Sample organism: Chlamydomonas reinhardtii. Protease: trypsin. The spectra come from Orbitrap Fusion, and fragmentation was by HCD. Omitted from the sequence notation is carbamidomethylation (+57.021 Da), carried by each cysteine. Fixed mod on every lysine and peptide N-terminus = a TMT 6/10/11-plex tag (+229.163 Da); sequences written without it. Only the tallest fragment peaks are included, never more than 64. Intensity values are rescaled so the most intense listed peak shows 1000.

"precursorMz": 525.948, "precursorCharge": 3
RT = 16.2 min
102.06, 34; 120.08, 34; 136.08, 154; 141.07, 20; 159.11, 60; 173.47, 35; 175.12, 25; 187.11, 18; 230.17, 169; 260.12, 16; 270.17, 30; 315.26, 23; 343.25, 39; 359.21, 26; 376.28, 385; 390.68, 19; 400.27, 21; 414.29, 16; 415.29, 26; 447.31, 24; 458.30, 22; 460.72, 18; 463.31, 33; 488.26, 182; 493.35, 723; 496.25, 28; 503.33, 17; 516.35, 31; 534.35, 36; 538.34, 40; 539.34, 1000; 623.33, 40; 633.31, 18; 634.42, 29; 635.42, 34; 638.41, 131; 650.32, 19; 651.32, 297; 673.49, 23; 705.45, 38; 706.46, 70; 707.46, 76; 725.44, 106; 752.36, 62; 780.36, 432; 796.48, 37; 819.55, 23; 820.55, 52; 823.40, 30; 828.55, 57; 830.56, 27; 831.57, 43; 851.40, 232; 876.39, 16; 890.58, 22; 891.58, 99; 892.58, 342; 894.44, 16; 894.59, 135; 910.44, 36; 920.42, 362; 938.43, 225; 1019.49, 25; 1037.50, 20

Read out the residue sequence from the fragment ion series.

Taking the precursor at m/z 525.948 with its charge of 3+, we get a neutral mass of 1574.822 Da.

y ladder from the C-terminus, baseline water + proton = 19.018:
y1 376.28: +357.26 = K(+229.16)
y2 539.34: +163.06 = Y
y3 638.41: +99.07 = V
y4 725.44: +87.03 = S
y5 796.48: +71.04 = A
Mass difference, last y ion to MH+: 779.35 = an unread stretch

b series from the N-terminal end, starting value H+ (1.007):
b1 359.21: +358.20 = E with the terminal +229.16
b2 488.26: +129.05 = E
b3 651.32: +163.06 = Y
b4 780.36: +129.04 = E
b5 851.40: +71.04 = A
b6 938.43: +87.03 = S
b7 1037.50: +99.07 = V
MH+ - H2O - last b ion: 520.32 = a mass that would fit K(+229.16) + Y

Matched peptide: EEYEASVYK. Calculated mass: 1574.823 Da.

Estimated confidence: 99%
Ion assignments: y2 (539.34); b4 (780.36); y1 (376.28); b6-H2O (920.42); b3 (651.32); b5 (851.40); b6 (938.43); b2 (488.26); intact tag (230.17); Y immonium (136.08); y3 (638.41); y4 (725.44); a4 (752.36); int(SV-CO) (159.11); a3 (623.33); y5 (796.48); a6 (910.44); E immonium (102.06); y2++ (270.17); a5 (823.40); b1 (359.21); b7-H2O (1019.49); b7 (1037.50); b3-H2O (633.31); int(SV) (187.11)